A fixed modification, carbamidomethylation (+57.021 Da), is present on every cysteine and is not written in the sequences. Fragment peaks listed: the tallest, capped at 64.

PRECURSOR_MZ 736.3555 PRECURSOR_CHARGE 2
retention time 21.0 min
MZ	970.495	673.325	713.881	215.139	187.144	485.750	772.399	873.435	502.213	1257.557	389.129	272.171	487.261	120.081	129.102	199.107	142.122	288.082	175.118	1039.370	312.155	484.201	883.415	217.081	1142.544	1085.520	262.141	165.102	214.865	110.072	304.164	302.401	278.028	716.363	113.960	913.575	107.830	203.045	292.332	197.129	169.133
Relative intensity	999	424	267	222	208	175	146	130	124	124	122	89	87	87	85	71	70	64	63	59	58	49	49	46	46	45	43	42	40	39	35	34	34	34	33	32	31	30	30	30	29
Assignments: 175.118 is y1, 272.171 is y2, 487.261 is y4, 673.325 is y6, 772.399 is y7, 873.435 is y8, 970.495 is y9, 485.750 is y9++, 1085.520 is y10, 1142.544 is y11, 1257.557 is y12, 215.139 is b2, 502.213 is b5, 197.129 is b2-H2O, 312.155 is b3-H2O, 484.201 is b5-H2O, 187.144 is a2, 199.107 is int. PT, 217.081 is int. TD, 288.082 is int. DGD, 389.129 is int. TDGD
Rank 1: LTDGDPTVGETNPR
Assignment confidence: near certain, 99%
Theoretical neutral mass: 1470.6951 Da; Bond coverage: 10 of 13; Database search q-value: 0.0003; From protein: Inter-alpha-trypsin inhibitor heavy chain H4 (ITIH4, Q14624); Protein positions: 383-396; Termini: one end was not made by the enzyme; Order taken from the database: L1-T2, G9-E10, T11-N12

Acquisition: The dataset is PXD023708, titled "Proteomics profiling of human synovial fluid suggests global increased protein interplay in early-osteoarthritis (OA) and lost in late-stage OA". Source species: Homo sapiens. Hyaluronidase treatment, MARS Hu7 depletion, reduction/alkylation, ethanol precipitation, trypsin digestion, 30 kDa filter and C18 cleanup, iRT spike-in; EASY-nLC 1000 nano C18 125 min gradient on Q Exactive HF-X, DIA and DDA. Experimental condition: material: synovial fluid; clinical group: knee osteoarthritis. The digesting enzyme was trypsin. Measured on Q Exactive HF-X (HCD).